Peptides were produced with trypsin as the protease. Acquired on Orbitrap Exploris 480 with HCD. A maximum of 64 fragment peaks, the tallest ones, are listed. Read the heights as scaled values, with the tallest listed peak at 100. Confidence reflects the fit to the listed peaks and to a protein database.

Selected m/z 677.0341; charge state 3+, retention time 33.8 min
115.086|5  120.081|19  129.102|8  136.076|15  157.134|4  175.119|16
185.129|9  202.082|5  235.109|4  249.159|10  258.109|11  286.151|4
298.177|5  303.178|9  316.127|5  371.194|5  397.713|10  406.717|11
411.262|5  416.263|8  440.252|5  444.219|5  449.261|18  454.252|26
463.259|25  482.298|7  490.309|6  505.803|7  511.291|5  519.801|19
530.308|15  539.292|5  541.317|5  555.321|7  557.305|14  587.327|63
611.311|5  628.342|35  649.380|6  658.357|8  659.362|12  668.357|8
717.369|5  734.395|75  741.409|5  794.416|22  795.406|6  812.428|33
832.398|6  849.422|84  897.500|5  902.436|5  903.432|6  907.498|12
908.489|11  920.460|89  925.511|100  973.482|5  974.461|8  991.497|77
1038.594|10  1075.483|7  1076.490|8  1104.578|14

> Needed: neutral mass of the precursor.
Taking the proton mass 1.00728 off the m/z and then multiplying by 3 gives 2028.080 Da.

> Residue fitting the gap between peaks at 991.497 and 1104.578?
That is a gap of 113.081, so it matches leucine or isoleucine (L/I) (residue mass 113.084).

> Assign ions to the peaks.
b9 (925.511), y8 (920.460), y7 (849.422), y9 (991.497), y6 (734.395), y5 (587.327), b6 (628.342), b8 (812.428), b9-H2O^2 (454.252), b9^2 (463.259), b8-H2O (794.416), b10^2 (519.801), Imm-F (120.081), y1 (175.119), y4 (530.308), y10 (1104.578), b5 (557.305), b9-H2O (907.498), b8^2 (406.717), b9-NH3 (908.489), internal AAD (258.109), b8-H2O^2 (397.713), b10 (1038.594), y2 (303.178), internal IA (185.129), y9-NH3 (974.461), y3 (416.263), internal PSLLA (482.298), b11^2 (555.321), y8-NH3 (903.432), b8-NH3 (795.406), y7-NH3 (832.398), internal PSLL (411.262), y9-H2O (973.482), b4 (444.219), internal PSL (298.177), internal LAAD (371.194), b3 (316.127), b2 (202.082), y6-NH3 (717.369), b6-NH3 (611.311), b10-NH3^2 (511.291), b5-H2O (539.292), internal IA-CO (157.134), y2-NH3 (286.151)

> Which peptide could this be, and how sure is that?
SNNKIAPSLLAADFGNLQR [99%]